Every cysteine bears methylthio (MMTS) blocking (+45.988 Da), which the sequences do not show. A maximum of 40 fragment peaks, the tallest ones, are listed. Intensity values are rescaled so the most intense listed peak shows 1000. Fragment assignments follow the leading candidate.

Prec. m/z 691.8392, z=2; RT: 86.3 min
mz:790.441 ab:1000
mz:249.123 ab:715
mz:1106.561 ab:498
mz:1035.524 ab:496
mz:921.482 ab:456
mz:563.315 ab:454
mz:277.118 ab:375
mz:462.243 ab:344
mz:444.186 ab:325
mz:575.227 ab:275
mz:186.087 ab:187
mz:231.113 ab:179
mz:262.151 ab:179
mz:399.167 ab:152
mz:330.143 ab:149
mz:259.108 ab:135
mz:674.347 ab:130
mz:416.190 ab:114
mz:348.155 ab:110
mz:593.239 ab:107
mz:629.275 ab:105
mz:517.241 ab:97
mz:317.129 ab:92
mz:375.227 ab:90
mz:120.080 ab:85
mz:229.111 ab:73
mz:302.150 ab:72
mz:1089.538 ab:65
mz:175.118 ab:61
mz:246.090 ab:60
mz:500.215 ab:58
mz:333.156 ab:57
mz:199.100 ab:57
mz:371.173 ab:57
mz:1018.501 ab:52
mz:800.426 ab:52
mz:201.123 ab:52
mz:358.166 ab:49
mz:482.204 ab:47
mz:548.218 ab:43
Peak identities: 120.080 imm. F, 175.118 y1, 186.087 internal-AN, 201.123 internal-SI, 246.090 internal-NM, 249.123 a2, 259.108 b2-H2O, 262.151 y2, 277.118 b2, 317.129 internal-ANM, 330.143 b3-H2O, 333.156 internal-FAN, 348.155 b3, 444.186 b4-H2O, 563.315 y5, 575.227 b5-H2O, 593.239 b5, 674.347 y6-NH3, 790.441 y7, 921.482 y8, 1018.501 y9-NH3, 1035.524 y9, 1089.538 y10-NH3, 1106.561 y10
Hits:
  EFANMVQTSISR (confident)
Formula: C58H95N17O20S
Precursor error: -1.6 ppm
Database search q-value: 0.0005
Taxon: Heligmosomoides polygyrus
Order taken from the database: E1-F2, V6-Q7, T8-I10

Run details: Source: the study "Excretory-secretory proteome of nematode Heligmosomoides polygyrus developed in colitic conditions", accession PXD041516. The sample analysed here came from Heligmosomoides polygyrus bakeri. The sample: material: excretory-secretory products; time: L4 stage (6 days post infection). Cleaved with trypsin. Mass spectrometer used: LTQ Orbitrap Elite.